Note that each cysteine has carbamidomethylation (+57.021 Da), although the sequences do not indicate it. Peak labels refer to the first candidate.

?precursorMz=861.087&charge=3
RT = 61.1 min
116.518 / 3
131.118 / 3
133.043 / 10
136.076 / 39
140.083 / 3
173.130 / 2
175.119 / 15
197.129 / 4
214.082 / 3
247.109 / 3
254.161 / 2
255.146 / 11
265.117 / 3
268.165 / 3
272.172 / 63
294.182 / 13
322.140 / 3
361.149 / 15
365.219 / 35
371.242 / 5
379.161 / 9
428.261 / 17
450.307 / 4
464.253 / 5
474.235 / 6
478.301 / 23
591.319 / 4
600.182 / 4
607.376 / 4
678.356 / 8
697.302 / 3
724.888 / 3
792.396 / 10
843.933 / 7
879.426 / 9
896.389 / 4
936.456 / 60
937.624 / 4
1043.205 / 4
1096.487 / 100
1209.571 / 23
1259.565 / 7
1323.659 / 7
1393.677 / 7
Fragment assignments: 133.043 (imm(C(cam))), 136.076 (imm(Y)), 175.119 (y1), 197.129 (PV internal), 247.109 (YT-H2O internal), 254.161 (y2-H2O), 255.146 (y2-NH3), 265.117 (YT internal), 268.165 (PVA internal), 272.172 (y2), 294.182 (PPV internal), 322.140 (GYT internal), 361.149 (b4-H2O), 365.219 (PPVA internal), 371.242 (y3), 379.161 (b4), 428.261 (y4), 474.235 (b5-H2O), 478.301 (PPVAI internal), 591.319 (y5), 678.356 (y6), 792.396 (y7), 843.933 (y16++), 879.426 (y8), 936.456 (y9), 1096.487 (y10), 1209.571 (y11), 1393.677 (y13)
Assignment: GGYTIDSSNPPVAIICGSNSYGVPR
ID confidence: 99%
Molecular formula: C111H173N31O38S; Monoisotopic mass: 2580.2279 Da; Share of listed intensity explained: 89%; Bonds covered: 14 of 24; Observed mass: 2580.239 Da; Stretches of unproven order: G1-T4, I5-N9, P10-V12, A13-I14

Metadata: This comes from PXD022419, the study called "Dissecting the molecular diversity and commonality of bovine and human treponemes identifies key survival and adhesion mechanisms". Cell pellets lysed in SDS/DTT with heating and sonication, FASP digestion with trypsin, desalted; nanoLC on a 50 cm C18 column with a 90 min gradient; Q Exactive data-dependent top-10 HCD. Sample conditions: material: cell pellet. The digestion used trypsin. Data acquired on Q Exactive.